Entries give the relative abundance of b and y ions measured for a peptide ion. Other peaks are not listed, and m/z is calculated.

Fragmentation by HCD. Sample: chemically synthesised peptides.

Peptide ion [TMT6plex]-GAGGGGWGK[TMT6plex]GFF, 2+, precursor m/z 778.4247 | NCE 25
287.192 6 b(1)
358.229 20 b(2)
415.250 8 b(3)
472.272 6 b(4)
529.293 9 b(5)
586.315 5 b(6)
593.840 61 b(9)++
622.351 35 b(10)++
635.333 6 y(11)++
695.885 100 b(11)++
727.434 8 y(4)
772.394 20 b(7)
784.456 23 y(5)
829.415 9 b(8)
1027.556 7 y(7)
1084.578 8 y(8)
1141.599 6 y(9)
1198.621 20 y(10)
1269.658 8 y(11)

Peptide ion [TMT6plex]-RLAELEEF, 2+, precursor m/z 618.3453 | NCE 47
166.086 55 y(1)
350.221 100 b(4)++
386.271 20 b(1)
406.763 13 b(5)++
471.285 18 b(6)++
499.355 4 b(2)
535.806 3 b(7)++
570.393 12 b(3)
699.435 46 b(4)
812.519 7 b(5)
941.562 6 b(6)

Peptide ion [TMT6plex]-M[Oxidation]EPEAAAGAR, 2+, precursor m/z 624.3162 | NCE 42
175.119 58 y(1)
246.156 5 y(2)
303.178 7 y(3)
374.215 8 y(4)
445.252 8 y(5)
506.248 11 b(2)
516.289 34 y(6)
732.344 6 b(4)
742.384 100 y(8)
803.381 7 b(5)
871.427 27 y(9)

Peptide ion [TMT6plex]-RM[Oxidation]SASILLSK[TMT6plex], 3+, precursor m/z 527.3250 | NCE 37
193.639 1 b(1)++
267.157 1 b(2)++
288.700 2 y(3)++
310.673 1 b(3)++
346.192 2 b(4)++
376.276 22 y(1)
386.271 1 b(1)
389.708 15 b(5)++
446.250 20 b(6)++
463.308 100 y(2)
502.792 23 b(7)++
559.334 5 b(8)++
576.392 64 y(3)
689.476 23 y(4)
778.408 3 b(5)
802.560 2 y(5)
889.592 1 y(6)
891.492 5 b(6)
960.629 1 y(7)
1004.576 2 b(7)
1047.661 1 y(8)

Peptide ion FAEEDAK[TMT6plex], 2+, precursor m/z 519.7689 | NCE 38
219.113 70 b(2)
348.155 15 b(3)
376.276 92 y(1)
447.313 100 y(2)
477.198 2 b(4)
562.340 90 y(3)
691.382 61 y(4)
820.425 45 y(5)
891.462 13 y(6)

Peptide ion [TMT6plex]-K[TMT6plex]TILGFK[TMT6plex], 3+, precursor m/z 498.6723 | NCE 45
294.218 38 b(1)++
344.742 93 b(2)++
376.276 66 y(1)
401.284 45 b(3)++
457.826 20 b(4)++
486.336 27 b(5)++
523.344 30 y(2)
559.871 4 b(6)++
580.366 100 y(3)
587.428 32 b(1)
688.476 21 b(2)
693.450 65 y(4)
801.560 13 b(3)
806.534 18 y(5)
907.581 21 y(6)
914.644 8 b(4)
971.665 11 b(5)
1118.734 2 b(6)

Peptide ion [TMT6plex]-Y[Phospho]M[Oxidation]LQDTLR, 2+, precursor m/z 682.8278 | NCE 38
175.119 84 y(1)
288.203 13 y(2)
389.251 100 y(3)
473.200 23 b(1)
504.278 12 y(4)
620.235 5 b(2)
632.336 10 y(5)
733.319 9 b(3)
745.420 7 y(6)
861.378 4 b(4)
976.405 11 b(5)
1077.453 3 b(6)

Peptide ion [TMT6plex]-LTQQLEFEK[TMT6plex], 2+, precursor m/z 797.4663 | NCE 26
343.254 90 b(1)
376.276 86 y(1)
444.302 48 b(2)
505.318 42 y(2)
572.361 45 b(3)
652.387 78 y(3)
700.419 61 b(4)
781.429 65 y(4)
813.503 49 b(5)
894.513 58 y(5)
942.546 74 b(6)
1022.572 42 y(6)
1089.614 30 b(7)
1150.631 33 y(7)
1218.657 53 b(8)
1251.678 100 y(8)